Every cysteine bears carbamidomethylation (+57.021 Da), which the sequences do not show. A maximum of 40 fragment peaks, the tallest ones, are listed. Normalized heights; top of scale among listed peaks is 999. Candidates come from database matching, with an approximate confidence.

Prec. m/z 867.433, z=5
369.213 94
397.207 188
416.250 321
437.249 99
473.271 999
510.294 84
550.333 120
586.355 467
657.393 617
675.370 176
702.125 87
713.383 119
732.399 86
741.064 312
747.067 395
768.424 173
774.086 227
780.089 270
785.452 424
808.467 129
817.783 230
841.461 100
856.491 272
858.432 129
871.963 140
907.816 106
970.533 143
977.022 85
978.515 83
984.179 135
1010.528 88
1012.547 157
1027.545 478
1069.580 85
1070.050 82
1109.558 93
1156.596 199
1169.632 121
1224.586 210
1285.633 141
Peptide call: TVVHLLSGKS(ph)PKKSAEPLANTVLAS(ph)ETEEEGNAQALGPTAK
Match confidence: 40%
Close rivals: TVVHLLS(ph)GKSPKKSAEPLANTVLAS(ph)ETEEEGNAQALGPTAK [20%]; TVVHLLSGKSPKKS(ph)AEPLANTVLAS(ph)ETEEEGNAQALGPTAK [10%]; TVVHLLSGKS(ph)PKKSAEPLANTVLASET(ph)EEEGNAQALGPTAK [10%]
Assigned peaks for the first candidate: 369.213 is internal LGPT, 416.250 is y4, 437.249 is b4, 473.271 is y5, 550.333 is b5, 586.355 is y6, 657.393 is y7, 675.370 is b19^3, 713.383 is b20^3, 747.067 is b21^3, 768.424 is y8-17, 780.089 is b22^3, 785.452 is y8, 817.783 is b23^3, 841.461 is b24^3, 856.491 is y9, 871.963 is b16^2, 970.533 is y10, 977.022 is b18^2, 1010.528 is y11-17, 1012.547 is b19^2, 1027.545 is y11, 1069.580 is b20^2, 1156.596 is y12, 1169.632 is b22^2, 1285.633 is y13

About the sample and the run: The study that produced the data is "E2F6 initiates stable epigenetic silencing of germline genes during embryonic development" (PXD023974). The biological source of the sample is Mus musculus. The sample: strain: E14TG2a embryonic stem cells; material: nuclear extract; genotype: 3xHA-E2F6 expressing; treatment: anti-HA immunoprecipitation. MS instrument: Q Exactive Plus.